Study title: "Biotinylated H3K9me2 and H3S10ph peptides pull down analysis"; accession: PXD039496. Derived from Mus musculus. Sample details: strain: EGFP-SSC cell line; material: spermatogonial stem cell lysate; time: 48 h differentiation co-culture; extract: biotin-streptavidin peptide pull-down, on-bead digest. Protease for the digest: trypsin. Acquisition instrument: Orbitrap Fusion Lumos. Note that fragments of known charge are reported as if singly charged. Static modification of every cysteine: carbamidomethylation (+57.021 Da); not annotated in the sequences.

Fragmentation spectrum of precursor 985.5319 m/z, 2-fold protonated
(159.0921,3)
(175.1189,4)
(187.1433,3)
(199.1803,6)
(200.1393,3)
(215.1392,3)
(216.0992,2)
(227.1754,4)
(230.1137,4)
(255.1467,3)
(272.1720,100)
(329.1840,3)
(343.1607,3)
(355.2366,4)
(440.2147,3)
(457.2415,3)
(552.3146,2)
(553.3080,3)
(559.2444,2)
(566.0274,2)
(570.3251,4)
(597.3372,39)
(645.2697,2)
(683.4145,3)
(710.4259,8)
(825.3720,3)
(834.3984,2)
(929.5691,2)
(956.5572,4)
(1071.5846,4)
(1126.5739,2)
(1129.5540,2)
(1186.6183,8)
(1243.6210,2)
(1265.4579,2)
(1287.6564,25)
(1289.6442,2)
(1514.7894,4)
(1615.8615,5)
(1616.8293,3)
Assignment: ILQTNITDDFVIPLDPR
Assignment confidence: 99%
Modified residues: none
Formula: C89H144N22O28
Theoretical neutral mass: 1969.0520 Da
Share of listed intensity explained: 85%
Backbone bonds with an ion: 12 of 16
From protein: Midasin (Mdn1, A2ANY6)
Protein positions: 2577-2593
Residues whose order the peaks leave open: F10-V11, P13-D15
Identified fragments:
y2	272.1720
y5	597.3372
y11	1287.6564
y10	1186.6183
y6	710.4259
a2	199.1803
y1	175.1189
y9	1071.5846
internal QT	230.1137
b3	355.2366
b2	227.1754
y8	956.5572
y13	1514.7894
b5	570.3251
b6	683.4145
internal LQTN	457.2415
y2-NH3	255.1467
internal IT-CO	187.1433
internal IT	215.1392
internal TNI	329.1840
b11-NH3	1243.6210
internal TN	216.0992
b5-H2O	552.3146